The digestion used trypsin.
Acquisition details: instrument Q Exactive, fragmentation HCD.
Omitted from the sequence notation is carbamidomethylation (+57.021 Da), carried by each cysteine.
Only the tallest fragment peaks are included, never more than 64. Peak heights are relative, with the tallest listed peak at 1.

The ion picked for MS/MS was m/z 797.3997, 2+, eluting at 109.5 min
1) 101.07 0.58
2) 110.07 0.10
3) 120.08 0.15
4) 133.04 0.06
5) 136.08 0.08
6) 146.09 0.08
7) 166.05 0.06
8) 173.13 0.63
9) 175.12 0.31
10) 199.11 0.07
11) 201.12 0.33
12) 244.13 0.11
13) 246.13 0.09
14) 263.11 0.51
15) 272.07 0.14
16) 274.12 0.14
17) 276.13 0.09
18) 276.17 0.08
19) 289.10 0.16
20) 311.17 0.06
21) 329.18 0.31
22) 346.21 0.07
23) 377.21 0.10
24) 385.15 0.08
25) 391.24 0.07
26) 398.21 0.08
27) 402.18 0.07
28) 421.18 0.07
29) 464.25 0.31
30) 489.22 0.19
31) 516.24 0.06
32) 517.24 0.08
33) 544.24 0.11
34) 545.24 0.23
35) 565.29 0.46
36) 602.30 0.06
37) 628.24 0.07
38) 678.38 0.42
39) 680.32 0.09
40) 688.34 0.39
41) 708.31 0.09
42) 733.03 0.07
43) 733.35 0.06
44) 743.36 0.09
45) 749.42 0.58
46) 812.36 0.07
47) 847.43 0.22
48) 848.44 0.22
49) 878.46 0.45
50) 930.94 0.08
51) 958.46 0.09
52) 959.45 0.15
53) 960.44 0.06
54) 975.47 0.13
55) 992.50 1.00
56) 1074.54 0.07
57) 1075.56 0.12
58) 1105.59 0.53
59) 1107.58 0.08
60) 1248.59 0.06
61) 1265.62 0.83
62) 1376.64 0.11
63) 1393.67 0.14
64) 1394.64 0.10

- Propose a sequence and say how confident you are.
  SLQCLNEALTSTTR
P(correct): 99%
Other contenders: -

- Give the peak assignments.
  101.07  Q immonium
133.04  C(cam) immonium
173.13  a2
175.12  y1
201.12  b2
246.13  int. CL-28
274.12  int. CL
276.17  y2
289.10  int. QC
311.17  b3-18
329.18  b3
377.21  y3
402.18  int. LQC
464.25  y4
489.22  b4
565.29  y5
602.30  b5
678.38  y6
688.34  y12-18^2+
749.42  y7
878.46  y8
975.47  y9-17
992.50  y9
1105.59  y10
1248.59  y11-17
1265.62  y11
1376.64  y12-17
1393.67  y12

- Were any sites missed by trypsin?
  Count: 0.